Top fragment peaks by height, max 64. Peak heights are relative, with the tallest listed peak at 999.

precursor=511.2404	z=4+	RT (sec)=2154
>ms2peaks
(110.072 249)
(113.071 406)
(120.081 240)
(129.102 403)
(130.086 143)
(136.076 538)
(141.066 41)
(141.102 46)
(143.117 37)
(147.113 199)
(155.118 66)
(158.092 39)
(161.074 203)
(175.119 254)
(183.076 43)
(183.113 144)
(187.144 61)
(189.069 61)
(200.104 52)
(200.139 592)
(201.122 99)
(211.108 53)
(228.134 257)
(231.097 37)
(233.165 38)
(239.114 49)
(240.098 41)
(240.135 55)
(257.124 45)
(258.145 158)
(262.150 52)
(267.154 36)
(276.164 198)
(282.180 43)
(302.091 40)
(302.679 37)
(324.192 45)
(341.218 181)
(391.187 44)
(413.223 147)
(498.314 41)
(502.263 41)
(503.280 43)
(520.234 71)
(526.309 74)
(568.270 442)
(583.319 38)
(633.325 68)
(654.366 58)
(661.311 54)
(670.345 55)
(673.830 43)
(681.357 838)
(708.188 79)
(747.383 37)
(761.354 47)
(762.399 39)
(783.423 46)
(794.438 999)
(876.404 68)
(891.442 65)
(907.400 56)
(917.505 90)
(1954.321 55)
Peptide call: GMAQQYEETLEDKKDEK
Conf.: probable
PTMs: none
Precursor error: +0.7 ppm
Matched intensity: 21%
Cleavages seen: 6 of 16
Source protein: Titin (LOC551259, A0A7M7ML53)
Residues: 9501-9517
Protein's organism: Apis mellifera
Measured neutral mass: 2040.932 Da
Residues whose order the peaks leave open: G1-M2, A3-L10, D15-E16
Marked peaks:
y1-H2O+	129.102
y1-NH3+	130.086
imm Y	136.076
y1+	147.113
a2+	161.074
b2+	189.069
y2-H2O+	258.145
y5++	324.192
y3+	391.187
y6+	762.399
y7+	891.442

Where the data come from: Organism: Apis mellifera. Proteins were digested with trypsin. Spectrometer: Q Exactive.